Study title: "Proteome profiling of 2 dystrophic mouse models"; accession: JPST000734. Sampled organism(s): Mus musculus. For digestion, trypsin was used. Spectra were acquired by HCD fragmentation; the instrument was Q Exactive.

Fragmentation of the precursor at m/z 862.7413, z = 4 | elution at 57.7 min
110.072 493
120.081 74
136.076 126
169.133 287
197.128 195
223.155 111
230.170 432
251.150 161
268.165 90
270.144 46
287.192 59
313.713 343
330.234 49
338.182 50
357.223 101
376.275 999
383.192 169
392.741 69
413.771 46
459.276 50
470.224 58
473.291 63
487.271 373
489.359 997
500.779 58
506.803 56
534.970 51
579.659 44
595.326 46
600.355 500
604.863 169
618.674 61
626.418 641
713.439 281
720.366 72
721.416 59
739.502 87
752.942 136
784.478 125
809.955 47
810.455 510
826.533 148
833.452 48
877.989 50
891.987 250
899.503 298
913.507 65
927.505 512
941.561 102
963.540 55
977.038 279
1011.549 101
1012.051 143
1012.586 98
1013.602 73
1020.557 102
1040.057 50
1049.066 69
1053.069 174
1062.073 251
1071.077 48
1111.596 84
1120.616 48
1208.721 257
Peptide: [TMT6plex]-GAEILADTFK[TMT6plex]DYAVSTVPVADSLHLK[TMT6plex] - firm, 99%
PTMs: a TMT 6/10/11-plex tag on the N-terminus, a TMT 6/10/11-plex tag on K10 and a TMT 6/10/11-plex tag on K26
Intensity explained: 88%
Bonds covered: 21 of 25
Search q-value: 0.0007
Neutral mass: 3446.936 Da
Interpreted peaks:
- 110.072: immonium H
- 120.081: immonium F
- 136.076: immonium Y
- 169.133: int VP-CO
- 197.128: int VP
- 223.155: int LH-CO
- 230.170: intact tag
- 251.150: int LH
- 268.165: int PVA
- 287.192: b1
- 313.713: y3++
- 330.234: a2
- 338.182: int SLH
- 376.275: y1
- 383.192: int PVAD
- 413.771: y5++
- 459.276: a3
- 470.224: int PVADS
- 473.291: int K[TMT6plex]D
- 487.271: b3
- 489.359: y2
- 506.803: y7++
- 600.355: b4
- 604.863: y9++
- 626.418: y3
- 713.439: b5
- 739.502: y4
- 752.942: b10++
- 784.478: b6
- 810.455: b11++
- 826.533: y5
- 891.987: b12++
- 899.503: b7
- 927.505: b13++
- 941.561: y6
- 977.038: b14++
- 1011.549: b15-H2O++
- 1012.051: b15-NH3++
- 1020.557: b15++
- 1062.073: b16-H2O++
- 1071.077: b16++
- 1120.616: b17++
- 1208.721: y9